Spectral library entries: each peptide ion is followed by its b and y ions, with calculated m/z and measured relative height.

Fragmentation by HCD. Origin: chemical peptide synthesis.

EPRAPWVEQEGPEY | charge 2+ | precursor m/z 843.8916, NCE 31
227.103: 1000 b2
408.177: 980 y3
465.198: 560 y4
1222.585: 480 b10
836.441: 470 b7
1279.607: 440 b11
1093.542: 410 b9
965.484: 360 b8
454.241: 190 b4
383.204: 180 b3
737.373: 180 b6
594.241: 130 y5
182.081: 90 y1
722.299: 80 y6
311.124: 50 y2
483.246: 40 b8^2
640.307: 40 b11^2
851.342: 40 y7
611.796: 30 b10^2
547.275: 20 b9^2

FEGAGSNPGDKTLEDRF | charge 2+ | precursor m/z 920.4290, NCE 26
782.374: 1000 y15^2
1177.585: 800 y10
846.895: 600 y16^2
908.484: 400 y7
322.187: 200 y2
437.214: 200 y3
718.344: 200 y13^2

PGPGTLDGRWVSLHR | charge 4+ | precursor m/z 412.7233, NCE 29
563.299: 1000 y9^2
505.786: 660 y8^2
698.876: 620 y12^2
512.294: 280 y4
619.841: 280 y10^2
155.081: 250 b2
312.178: 250 y2
337.526: 250 y8^3
498.604: 240 y13^3
175.119: 190 y1
670.365: 180 y11^2
410.203: 170 b5
425.262: 140 y3
309.156: 100 b4
519.262: 70 b10^2
568.796: 70 b11^2
156.593: 50 y2^2
256.651: 50 y4^2
612.312: 50 b12^2
638.314: 50 b7
426.222: 40 b9^2
517.611: 40 y14^3
797.442: 40 y6
213.135: 30 y3^2
611.362: 30 y5
413.563: 20 y10^3
477.275: 20 y7^2
523.287: 20 b6
668.854: 20 b13^2
252.134: 10 b3
375.869: 10 y9^3

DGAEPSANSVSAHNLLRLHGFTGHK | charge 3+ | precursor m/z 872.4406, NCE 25
1122.093: 1000 y21^2
244.093: 286 b3
373.135: 196 b4
994.532: 143 y18^2
173.056: 107 b2
844.461: 107 y15^2
1073.567: 89 y20^2
937.511: 71 y17^2
1030.051: 71 y19^2
893.995: 54 y16^2
1186.615: 36 y22^2

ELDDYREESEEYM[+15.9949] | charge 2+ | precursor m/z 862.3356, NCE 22
329.117: 1000 y2
166.053: 820 y1
1395.555: 420 b11
1558.618: 250 b12
1266.512: 210 b10
698.281: 180 b11^2
1050.438: 170 b8
458.159: 150 y3
674.234: 140 y5
779.813: 110 b12^2
1137.469: 80 b9
587.202: 60 y4
792.352: 60 b6
1481.537: 60 y11
243.134: 50 b2
1088.420: 50 y8
921.395: 40 b7
1251.483: 40 y9
473.188: 30 b4
741.272: 30 y11^2
1366.510: 30 y10
358.161: 20 b3
633.760: 20 b10^2
636.251: 20 b5
803.276: 20 y6
932.319: 20 y7
569.238: 10 b9^2
797.814: 10 y12^2

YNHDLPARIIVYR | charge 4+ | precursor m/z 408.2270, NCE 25
494.309: 1000 y8^2
530.199: 200 b4
329.875: 170 y8^3
489.612: 170 y12^3
445.782: 140 y7^2
265.603: 90 b4^2
338.182: 60 y2
437.251: 50 y3
451.598: 50 y11^3
550.851: 50 y9^2
608.364: 50 y10^2
540.783: 30 b9^2
643.283: 30 b5
175.119: 20 y1
415.172: 20 b3
322.145: 10 b5^2
410.264: 10 y6^2
597.325: 10 b10^2

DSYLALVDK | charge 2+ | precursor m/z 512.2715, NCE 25
545.329: 1000 y5
658.413: 970 y6
821.477: 630 y7
366.130: 300 b3
203.066: 280 b2
411.242: 280 y7^2
474.292: 260 y4
262.140: 160 y2
361.208: 140 y3
479.214: 90 b4
550.251: 70 b5
147.113: 40 y1
454.758: 30 y8^2
663.335: 30 b6
329.710: 20 y6^2
762.403: 10 b7
908.509: 10 y8

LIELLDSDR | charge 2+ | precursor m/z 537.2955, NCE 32
847.416: 1000 y7
227.175: 500 b2
605.289: 390 y5
718.373: 380 y6
492.205: 320 y4
356.218: 280 b3
377.178: 280 y3
175.119: 150 y1
960.500: 80 y8
469.302: 50 b4
303.148: 30 y5^2
290.146: 20 y2

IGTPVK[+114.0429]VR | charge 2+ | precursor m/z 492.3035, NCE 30
356.727: 1000 y5^2
712.446: 980 y5
870.516: 290 y7
516.325: 230 y3
171.113: 220 b2
615.394: 190 y4
407.251: 180 y6^2
272.160: 130 b3
274.187: 70 y2
813.494: 70 y6
175.119: 60 y1
308.200: 20 y4^2

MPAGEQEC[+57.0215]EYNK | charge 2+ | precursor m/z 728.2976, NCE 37
261.156: 1000 y2
1227.495: 1000 y10
1156.458: 929 y9
300.138: 774 b3
424.219: 643 y3
713.292: 631 y5
662.777: 440 y11^2
842.335: 428 y6
147.113: 381 y1
229.101: 381 b2
553.262: 322 y4
970.393: 238 y7
743.303: 226 b7
1324.547: 214 y11
1032.376: 179 b9
486.202: 95 b5
903.333: 83 b8
357.159: 71 b4

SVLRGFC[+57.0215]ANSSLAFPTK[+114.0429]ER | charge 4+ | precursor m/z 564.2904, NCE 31
744.400: 1000 y5
372.704: 470 y5^2
891.451: 280 b8
647.347: 170 y4
962.505: 140 y7
187.108: 130 b2
446.238: 130 y6^2
581.282: 100 y14^3
660.383: 100 b6
820.413: 100 b7
546.299: 80 y3
546.766: 70 b10^2
175.119: 50 y1
503.250: 50 b9^2
590.282: 40 b11^2
682.352: 40 y11^2
1179.557: 40 b11
304.162: 30 y2
410.710: 30 b7^2
1005.493: 30 b9
455.237: 20 y11^3
456.293: 20 b4
481.756: 20 y7^2
625.330: 20 y10^2
1075.589: 20 y8

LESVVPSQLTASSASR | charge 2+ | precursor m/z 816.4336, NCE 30
1104.564: 1000 y11
552.786: 140 y11^2
429.234: 100 b4
1203.633: 100 y12
243.134: 80 b2
330.166: 70 b3
679.337: 50 y7
1007.512: 50 y10
602.320: 40 y12^2
792.421: 40 y8
1389.733: 40 y14
528.303: 30 b5
578.289: 30 y6
175.119: 10 y1
507.252: 10 y5

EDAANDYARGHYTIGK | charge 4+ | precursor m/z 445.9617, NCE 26
489.244: 1000 y13^3
465.565: 980 y12^3
697.844: 660 y12^2
640.823: 590 y11^2
583.309: 500 y10^2
512.923: 350 y14^3
427.551: 340 y11^3
501.778: 280 y9^2
733.363: 260 y13^2
389.209: 150 y10^3
204.134: 140 y2
418.266: 130 y4
581.329: 130 y5
147.113: 70 y1
245.077: 70 b2
317.218: 70 y3
551.266: 50 y15^3
291.168: 40 y5^2
334.854: 20 y9^3
316.114: 10 b3
359.698: 10 y6^2
775.410: 10 y7